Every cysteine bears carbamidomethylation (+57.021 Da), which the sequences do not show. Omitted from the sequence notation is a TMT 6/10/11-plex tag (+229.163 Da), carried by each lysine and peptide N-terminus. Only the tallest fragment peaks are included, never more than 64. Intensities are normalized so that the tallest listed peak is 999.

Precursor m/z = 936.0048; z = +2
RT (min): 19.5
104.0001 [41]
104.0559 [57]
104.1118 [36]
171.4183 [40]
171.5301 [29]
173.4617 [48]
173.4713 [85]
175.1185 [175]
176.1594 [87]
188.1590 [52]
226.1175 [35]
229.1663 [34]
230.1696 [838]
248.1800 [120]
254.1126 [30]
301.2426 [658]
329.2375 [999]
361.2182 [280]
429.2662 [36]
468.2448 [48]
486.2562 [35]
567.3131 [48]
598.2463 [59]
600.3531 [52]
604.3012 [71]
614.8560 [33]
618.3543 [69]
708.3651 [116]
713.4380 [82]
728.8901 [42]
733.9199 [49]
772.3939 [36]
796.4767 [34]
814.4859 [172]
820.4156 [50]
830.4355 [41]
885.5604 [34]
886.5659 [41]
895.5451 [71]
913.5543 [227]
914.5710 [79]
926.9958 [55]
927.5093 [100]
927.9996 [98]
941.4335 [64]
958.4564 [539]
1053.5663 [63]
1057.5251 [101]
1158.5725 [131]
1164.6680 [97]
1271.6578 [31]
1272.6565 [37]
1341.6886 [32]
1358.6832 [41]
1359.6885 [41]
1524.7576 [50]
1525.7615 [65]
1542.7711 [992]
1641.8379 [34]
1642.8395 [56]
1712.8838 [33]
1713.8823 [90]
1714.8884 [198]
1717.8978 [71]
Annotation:
| m/z | ion |
|---|---|
| 175.1185 | y1 +R |
| 361.2182 | y3 +SV |
| 604.3012 | y5 +QD |
| 958.4564 | y8 +PQE |
| 1057.5251 | y9 +V |
| 1158.5725 | y10 +T |
| 1271.6578 | y11 +L |
| 1358.6832 | y12 +S |
| 1542.7711 | y14 +PS |
| 329.2375 | b1 +V |
| 600.3531 | b4 +PSS |
| 713.4380 | b5 +L |
| 814.4859 | b6 +T |
| 913.5543 | b7 +V |
| 941.4335 | y8-17 |
| 1524.7576 | y14-18 |
| 796.4767 | b6-18 |
| 895.5451 | b7-18 |
| 301.2426 | a1 |
| 885.5604 | a7 |
| 926.9958 | prec-18^2+ |
| 226.1175 | internal PQ |
| 486.2562 | internal PSSLT |
| 598.2463 | internal PQEQD |
| 230.1696 | cleaved tag |
| 1272.6565 | y11 M+1 |
| 1359.6885 | y12 M+1 |
| 1525.7615 | y14-18 M+1 |
Possible identities:
* VPSSLTVPQEQDSVR (0.99)
Modifications: only the fixed ones; Formula: C77[13C]4H136N21[15N]O28; Error: -2.6 ppm; Explained intensity: 73%; Backbone bonds with an ion: 9 of 14; Protein match: Uncharacterized protein (CTHT_0060900, G0SF59); Position in protein: 231-245; Order taken from the database: P2-S3, P8-E10, Q11-D12, S13-V14

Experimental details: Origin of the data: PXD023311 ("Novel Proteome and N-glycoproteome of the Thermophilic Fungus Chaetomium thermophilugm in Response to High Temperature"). Organism(s): Thermochaetoides thermophila. Sample conditions: strain: CGMCC 3.17990; material: mycelium; medium: CCM medium; time: 3 days growth; temperature: 30, 50 and 55 °C mixed in one TMT set; fraction: 17. Enzyme: trypsin. Fragmentation was carried out by HCD, with Q Exactive Plus as the instrument.